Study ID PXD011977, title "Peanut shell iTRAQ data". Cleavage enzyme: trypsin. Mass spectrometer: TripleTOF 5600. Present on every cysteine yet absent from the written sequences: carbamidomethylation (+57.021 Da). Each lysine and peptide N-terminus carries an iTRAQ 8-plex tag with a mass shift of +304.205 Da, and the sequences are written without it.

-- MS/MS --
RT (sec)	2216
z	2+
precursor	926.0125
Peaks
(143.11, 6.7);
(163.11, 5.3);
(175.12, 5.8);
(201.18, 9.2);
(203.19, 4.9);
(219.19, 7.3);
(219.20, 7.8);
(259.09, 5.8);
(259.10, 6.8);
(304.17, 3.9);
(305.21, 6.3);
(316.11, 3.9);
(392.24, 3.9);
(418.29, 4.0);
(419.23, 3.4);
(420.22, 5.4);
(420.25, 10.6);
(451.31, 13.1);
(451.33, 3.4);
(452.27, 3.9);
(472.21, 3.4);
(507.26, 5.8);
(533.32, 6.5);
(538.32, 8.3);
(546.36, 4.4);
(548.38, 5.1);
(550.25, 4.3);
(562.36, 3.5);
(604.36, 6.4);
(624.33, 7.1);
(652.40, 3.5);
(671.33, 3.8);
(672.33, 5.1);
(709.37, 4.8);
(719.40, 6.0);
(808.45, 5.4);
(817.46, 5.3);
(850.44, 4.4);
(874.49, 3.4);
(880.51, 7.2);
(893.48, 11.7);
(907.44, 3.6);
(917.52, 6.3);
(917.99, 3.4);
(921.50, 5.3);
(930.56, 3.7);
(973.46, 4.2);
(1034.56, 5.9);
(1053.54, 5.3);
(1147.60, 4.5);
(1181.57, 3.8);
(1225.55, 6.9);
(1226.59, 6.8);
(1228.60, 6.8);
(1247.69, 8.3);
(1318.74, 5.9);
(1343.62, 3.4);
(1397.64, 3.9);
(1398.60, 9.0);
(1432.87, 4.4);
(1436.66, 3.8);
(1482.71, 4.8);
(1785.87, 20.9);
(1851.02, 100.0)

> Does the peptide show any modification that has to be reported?
No modifications to list.

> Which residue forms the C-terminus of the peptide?
That is arginine (R).

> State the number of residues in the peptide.
14 residues long.

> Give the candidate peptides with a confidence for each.
DLANVILVQGVYSR
Probability: 99%
Not ruled out: n/a

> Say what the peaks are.
420.25	b1
1247.69	y11
533.32	b2
604.36	b3
305.21	whole tag
917.52	parent-NH3^2
1318.74	y12
175.12	y1
507.26	y4-NH3
808.45	y7
817.46	b5
921.50	y8
709.37	y6
392.24	a1
452.27	y8-H2O^2
930.56	b6